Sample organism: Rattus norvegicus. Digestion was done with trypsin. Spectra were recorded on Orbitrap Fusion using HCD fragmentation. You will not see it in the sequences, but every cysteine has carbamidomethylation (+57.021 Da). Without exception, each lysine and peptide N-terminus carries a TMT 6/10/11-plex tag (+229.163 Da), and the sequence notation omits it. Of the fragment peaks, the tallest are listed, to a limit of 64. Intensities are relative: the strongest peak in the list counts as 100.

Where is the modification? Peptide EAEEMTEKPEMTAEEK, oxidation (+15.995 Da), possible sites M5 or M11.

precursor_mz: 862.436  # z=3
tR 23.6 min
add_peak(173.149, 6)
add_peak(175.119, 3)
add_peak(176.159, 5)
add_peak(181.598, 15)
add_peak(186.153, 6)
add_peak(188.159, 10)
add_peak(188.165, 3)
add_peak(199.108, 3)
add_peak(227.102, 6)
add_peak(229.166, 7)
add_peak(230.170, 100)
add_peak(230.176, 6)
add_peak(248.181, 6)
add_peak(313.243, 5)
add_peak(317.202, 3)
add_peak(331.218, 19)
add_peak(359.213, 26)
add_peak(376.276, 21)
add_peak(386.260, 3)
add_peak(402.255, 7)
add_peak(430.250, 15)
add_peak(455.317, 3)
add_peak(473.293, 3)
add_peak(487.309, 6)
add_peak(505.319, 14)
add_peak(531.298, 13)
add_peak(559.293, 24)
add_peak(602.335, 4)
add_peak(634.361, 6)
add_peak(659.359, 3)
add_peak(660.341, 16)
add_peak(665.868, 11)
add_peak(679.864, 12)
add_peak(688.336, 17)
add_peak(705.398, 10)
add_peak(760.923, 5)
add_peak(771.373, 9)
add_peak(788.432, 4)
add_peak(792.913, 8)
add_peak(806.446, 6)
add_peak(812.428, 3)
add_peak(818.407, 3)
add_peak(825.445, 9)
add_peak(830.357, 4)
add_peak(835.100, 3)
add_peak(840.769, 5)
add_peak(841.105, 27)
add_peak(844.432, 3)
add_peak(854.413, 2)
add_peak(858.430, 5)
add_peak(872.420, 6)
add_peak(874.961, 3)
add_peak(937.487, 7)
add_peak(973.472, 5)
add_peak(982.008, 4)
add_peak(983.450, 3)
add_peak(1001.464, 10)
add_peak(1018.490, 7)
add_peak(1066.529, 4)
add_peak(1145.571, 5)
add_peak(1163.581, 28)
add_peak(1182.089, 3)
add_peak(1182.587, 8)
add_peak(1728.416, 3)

Site assignment: M5 (EAEEM[+15.9949]TEKPEMTAEEK). y10^2 at 825.445, y6 at 937.487 and y8 at 1163.581: consistent with M5, not with M11.

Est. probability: 0.99
Labelled peaks: 199.108 = int(PE-CO) | 227.102 = int(PE) | 230.170 = cleaved tag | 331.218 = a1 | 359.213 = b1 | 376.276 = y1 | 402.255 = a2 | 430.250 = b2 | 455.317 = int(KP) | 487.309 = y2-H2O | 505.319 = y2 | 531.298 = a3 | 559.293 = b3 | 634.361 = y3 | 660.341 = a4 | 688.336 = b4 | 705.398 = y4 | 760.923 = y9^2 | 771.373 = b5-CH4SO | 788.432 = y5-H2O | 806.446 = y5 | 825.445 = y10^2 | 841.105 = parent-CH4SO^3 | 872.420 = b6-CH4SO | 937.487 = y6 | 1001.464 = b7-CH4SO | 1066.529 = y7 | 1145.571 = y8-H2O | 1163.581 = y8